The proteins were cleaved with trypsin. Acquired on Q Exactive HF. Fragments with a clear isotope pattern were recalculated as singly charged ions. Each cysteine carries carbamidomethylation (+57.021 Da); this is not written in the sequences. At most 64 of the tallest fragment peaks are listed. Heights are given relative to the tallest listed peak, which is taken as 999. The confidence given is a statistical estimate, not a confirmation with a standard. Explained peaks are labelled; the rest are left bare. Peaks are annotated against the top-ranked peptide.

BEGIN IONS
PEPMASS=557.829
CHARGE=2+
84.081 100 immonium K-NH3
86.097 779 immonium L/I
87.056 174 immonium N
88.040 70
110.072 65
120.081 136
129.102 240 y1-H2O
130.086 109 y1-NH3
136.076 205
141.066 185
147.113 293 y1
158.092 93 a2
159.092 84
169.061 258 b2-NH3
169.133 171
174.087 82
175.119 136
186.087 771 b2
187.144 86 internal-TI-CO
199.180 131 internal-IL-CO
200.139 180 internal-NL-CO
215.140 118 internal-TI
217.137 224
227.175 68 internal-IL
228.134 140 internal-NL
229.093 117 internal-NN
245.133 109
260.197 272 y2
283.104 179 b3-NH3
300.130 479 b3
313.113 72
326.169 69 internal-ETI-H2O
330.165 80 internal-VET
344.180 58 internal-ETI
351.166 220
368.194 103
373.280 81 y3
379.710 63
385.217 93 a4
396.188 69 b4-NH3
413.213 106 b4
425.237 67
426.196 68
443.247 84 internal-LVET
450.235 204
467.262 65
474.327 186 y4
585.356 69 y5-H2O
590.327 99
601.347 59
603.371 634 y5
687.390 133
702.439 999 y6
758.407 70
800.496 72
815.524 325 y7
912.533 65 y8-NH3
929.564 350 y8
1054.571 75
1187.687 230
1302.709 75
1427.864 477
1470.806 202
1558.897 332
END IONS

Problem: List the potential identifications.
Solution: ANNLVETILK (confident, 99%)

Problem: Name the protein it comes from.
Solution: Retinoblastoma-related protein 1 (RBR1, Q9LKZ3), residues 277 to 286; number of other genes with the same peptide: 2.